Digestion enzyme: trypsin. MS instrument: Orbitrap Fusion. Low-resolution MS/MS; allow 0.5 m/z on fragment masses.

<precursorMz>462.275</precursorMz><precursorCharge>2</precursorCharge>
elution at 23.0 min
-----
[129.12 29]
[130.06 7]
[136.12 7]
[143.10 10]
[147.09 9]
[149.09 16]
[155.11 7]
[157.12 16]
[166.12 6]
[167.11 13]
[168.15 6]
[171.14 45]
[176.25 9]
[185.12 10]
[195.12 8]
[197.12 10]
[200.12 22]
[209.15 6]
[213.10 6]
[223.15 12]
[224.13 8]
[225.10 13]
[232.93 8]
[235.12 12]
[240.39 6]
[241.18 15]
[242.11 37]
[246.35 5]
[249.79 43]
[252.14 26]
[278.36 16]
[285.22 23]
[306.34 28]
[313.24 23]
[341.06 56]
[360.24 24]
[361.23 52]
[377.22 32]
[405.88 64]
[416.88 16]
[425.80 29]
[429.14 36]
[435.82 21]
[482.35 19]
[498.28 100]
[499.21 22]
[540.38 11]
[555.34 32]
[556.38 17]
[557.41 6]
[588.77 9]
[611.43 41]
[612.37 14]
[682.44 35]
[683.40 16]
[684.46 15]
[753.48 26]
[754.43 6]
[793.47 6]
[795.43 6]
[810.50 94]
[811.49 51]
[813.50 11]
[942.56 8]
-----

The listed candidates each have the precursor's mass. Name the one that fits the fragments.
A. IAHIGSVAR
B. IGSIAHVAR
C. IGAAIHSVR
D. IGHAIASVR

The answer is C. Matched fragment ions of the b and y series: 4 for A, 8 for B, 14 for C and 7 for D.

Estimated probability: 0.99
Labelled peaks:
143.10: a2
157.12: y1-18
171.14: b2
242.11: b3
249.79: y4^2
285.22: a4
306.34: y5^2
313.24: b4
361.23: y3
377.22: y7^2
405.88: y8^2
498.28: y4
499.21: y4 M+1
611.43: y5
612.37: y5 M+1
682.44: y6
683.40: y6 M+1
753.48: y7
754.43: y7 M+1
793.47: y8-17
810.50: y8
811.49: y8 M+1